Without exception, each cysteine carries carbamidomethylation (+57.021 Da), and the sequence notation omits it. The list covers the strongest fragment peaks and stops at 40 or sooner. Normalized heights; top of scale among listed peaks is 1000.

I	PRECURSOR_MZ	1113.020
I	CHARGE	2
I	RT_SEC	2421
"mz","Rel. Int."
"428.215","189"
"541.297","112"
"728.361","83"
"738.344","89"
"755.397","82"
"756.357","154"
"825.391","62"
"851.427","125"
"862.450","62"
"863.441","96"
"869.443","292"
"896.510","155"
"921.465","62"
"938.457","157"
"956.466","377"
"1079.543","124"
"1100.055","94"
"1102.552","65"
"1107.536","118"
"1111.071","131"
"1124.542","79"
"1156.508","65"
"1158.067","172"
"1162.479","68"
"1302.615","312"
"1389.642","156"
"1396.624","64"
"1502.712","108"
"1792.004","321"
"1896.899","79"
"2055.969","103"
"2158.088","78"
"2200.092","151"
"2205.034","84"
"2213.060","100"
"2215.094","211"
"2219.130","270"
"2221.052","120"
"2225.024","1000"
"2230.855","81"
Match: AGEAVLDVGCGSGATTFEAAWR
Assignment confidence: 60%
Could also be: -
Explained peaks:
* 428.22 = b(5)
* 541.30 = b(6)
* 755.40 = b(8)
* 1896.90 = y(18)
* 2225.02 = p

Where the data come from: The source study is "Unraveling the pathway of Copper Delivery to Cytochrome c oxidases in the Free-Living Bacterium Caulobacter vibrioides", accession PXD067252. Sample source (organism): Caulobacter vibrioides NA1000. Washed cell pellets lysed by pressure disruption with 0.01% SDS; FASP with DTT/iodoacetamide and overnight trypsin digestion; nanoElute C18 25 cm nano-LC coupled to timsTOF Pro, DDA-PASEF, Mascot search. Experimental condition: strain: NA1000; material: whole cells. Peptides were produced with trypsin as the protease. The peptides were measured on timsTOF Pro.